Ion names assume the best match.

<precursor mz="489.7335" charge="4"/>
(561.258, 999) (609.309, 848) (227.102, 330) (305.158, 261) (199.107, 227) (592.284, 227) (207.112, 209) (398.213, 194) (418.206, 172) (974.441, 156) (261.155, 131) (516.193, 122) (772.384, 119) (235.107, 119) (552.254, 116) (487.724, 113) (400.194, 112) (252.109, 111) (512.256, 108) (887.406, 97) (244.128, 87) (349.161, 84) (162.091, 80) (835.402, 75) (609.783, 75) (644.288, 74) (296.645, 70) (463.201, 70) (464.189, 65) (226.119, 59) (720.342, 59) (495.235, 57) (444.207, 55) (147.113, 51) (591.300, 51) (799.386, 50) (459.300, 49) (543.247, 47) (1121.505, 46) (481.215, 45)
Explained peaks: 147.113 y1, 199.107 internal-PE-CO, 207.112 a2, 227.102 internal-PE, 235.107 b2, 244.128 y2-NH3, 252.109 internal-NH, 261.155 y2, 296.645 y5-NH3^2, 305.158 y5^2, 349.161 internal-PNH, 398.213 y3, 418.206 y7^2, 463.201 internal-PNHN, 495.235 y4-NH3, 512.256 y4, 516.193 internal-PESSD, 552.254 b10-H2O^2, 561.258 b10^2, 592.284 y5-NH3, 609.309 y5, 609.783 b11^2, 720.342 y6-H2O, 835.402 y7, 1121.505 b10
Proposed peptide: FSDKKPESSDPEPNHNK, almost certain, 99%
Modifications: none | Molecular formula: C83H126N24O31 | Precursor error: +1.4 ppm | Matched intensity: 81% | Bonds covered: 8 of 16 | Observed mass: 1954.905 Da

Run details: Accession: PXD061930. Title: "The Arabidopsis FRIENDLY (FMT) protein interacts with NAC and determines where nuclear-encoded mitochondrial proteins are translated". Source species: Arabidopsis thaliana. Recorded for this sample: material: seedlings; time: 8 days growth, 6 h biotin labelling; medium: liquid medium; extract: streptavidin-purified biotinylated proteins, on-bead trypsin digest. The digesting enzyme was trypsin. Spectrometer: Q Exactive Plus.